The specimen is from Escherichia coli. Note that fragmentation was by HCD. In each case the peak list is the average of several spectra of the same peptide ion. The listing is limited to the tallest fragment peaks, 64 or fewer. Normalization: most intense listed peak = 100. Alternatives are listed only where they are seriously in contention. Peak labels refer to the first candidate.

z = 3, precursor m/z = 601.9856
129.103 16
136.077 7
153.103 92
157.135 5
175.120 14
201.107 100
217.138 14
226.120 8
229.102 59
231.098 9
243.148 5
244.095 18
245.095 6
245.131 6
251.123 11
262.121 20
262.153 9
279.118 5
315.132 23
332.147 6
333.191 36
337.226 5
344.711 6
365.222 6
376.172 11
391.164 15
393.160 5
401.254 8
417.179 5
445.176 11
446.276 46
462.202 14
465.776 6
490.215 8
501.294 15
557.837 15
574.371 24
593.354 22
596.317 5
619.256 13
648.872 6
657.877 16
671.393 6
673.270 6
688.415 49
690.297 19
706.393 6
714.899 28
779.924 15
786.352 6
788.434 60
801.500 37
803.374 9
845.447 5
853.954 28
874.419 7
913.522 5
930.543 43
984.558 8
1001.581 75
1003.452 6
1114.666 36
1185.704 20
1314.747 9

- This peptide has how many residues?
  A total of 16 residues.

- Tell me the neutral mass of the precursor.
  The value is 1802.935 Da, the product of (m/z − 1.00728) and 3.

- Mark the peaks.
  175.120 [y1], 262.153 [y2], 333.191 [y3], 446.276 [y4], 574.371 [y5], 688.415 [y6], 344.711 [y6^2], 801.500 [y7], 401.254 [y7^2], 930.543 [y8], 465.776 [y8^2], 1001.581 [y9], 501.294 [y9^2], 1114.666 [y10], 557.837 [y10^2], 1185.704 [y11], 593.354 [y11^2], 1314.747 [y12], 657.877 [y12^2], 714.899 [y13^2], 788.434 [y14^2], 853.954 [y15^2], 229.102 [b2], 376.172 [b3], 490.215 [b4], 619.256 [b5], 690.297 [b6], 803.374 [b7], 874.419 [b8], 671.393 [y6-NH3], 913.522 [y8-NH3], 984.558 [y9-NH3], 648.872 [y12-H2O^2], 779.924 [y14-NH3^2], 845.447 [y15-NH3^2], 673.270 [b6-NH3], 786.352 [b7-NH3], 201.107 [a2], 596.317 [precursor-NH3^3], 243.148 [internal-NK], 244.095 [internal-NE], 251.123 [internal-MF-CO], 262.121 [internal-FN], 279.118 [internal-MF], 315.132 [internal-NEA], 391.164 [internal-FNE], 393.160 [internal-MFN], 462.202 [internal-FNEA], 245.095 [internal-NE iso1]

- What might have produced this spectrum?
  PMFNEALAELNKIASR
Estimated confidence: firm, 99%

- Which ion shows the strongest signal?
  That's a2 at m/z 201.107, in other words the first 2 residues (PM), charge 1+, minus CO.

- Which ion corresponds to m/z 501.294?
  That peak, m/z 501.294, is y9^2: the last 9 residues (AELNKIASR), charge 2+.

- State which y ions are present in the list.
  y1, y2, y3, y4, y5, y6, y7, y8, y9, y10, y11, y12, y13, y14 and y15.